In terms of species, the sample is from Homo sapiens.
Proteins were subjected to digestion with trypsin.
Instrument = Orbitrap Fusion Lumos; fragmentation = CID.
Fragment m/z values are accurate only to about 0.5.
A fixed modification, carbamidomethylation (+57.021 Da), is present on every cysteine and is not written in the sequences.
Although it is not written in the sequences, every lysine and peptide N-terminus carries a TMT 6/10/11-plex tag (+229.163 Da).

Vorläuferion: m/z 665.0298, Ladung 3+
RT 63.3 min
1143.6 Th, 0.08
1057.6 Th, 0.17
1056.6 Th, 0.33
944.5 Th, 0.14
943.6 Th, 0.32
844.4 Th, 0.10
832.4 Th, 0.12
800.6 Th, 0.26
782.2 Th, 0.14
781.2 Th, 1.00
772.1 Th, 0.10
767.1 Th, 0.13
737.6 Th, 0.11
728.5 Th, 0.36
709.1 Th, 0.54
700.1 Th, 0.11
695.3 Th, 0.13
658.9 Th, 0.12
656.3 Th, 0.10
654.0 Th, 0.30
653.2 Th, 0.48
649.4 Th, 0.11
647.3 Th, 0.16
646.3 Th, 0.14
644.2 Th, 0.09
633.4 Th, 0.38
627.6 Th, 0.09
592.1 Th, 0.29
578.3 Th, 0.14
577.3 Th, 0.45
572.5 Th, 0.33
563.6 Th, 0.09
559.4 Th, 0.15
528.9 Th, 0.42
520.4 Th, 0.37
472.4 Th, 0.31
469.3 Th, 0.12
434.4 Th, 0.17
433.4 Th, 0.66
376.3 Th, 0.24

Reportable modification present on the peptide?
No, nothing to report.

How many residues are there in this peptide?
15 amino acid residues.

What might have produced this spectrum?
* VNQCIVISGESGSGK 99%

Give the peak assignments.
mz,ion
781.2,b13^2+
433.4,y2
709.1,b11^2+
577.3,y4
528.9,b7^2+
520.4,y3
728.5,b12-H2O^2+
1056.6,b7
572.5,b8^2+
943.6,b6
472.4,b6^2+
592.1,b9-H2O^2+
800.6,b14-H2O^2+
376.3,y1
434.4,y2 isotope
1057.6,b7 isotope
647.3,y5-NH3
559.4,y4-H2O
646.3,y5-H2O
578.3,y4 isotope
944.5,b6 isotope
767.1,y13-H2O^2+
469.3,y8^2+
737.6,b12^2+
700.1,b11-H2O^2+
772.1,b13-H2O^2+
844.4,b5
563.6,b8-H2O^2+
1143.6,b8

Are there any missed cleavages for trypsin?
Missed cleavages: none.

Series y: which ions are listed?
y1, y2, y3, y4 and y8.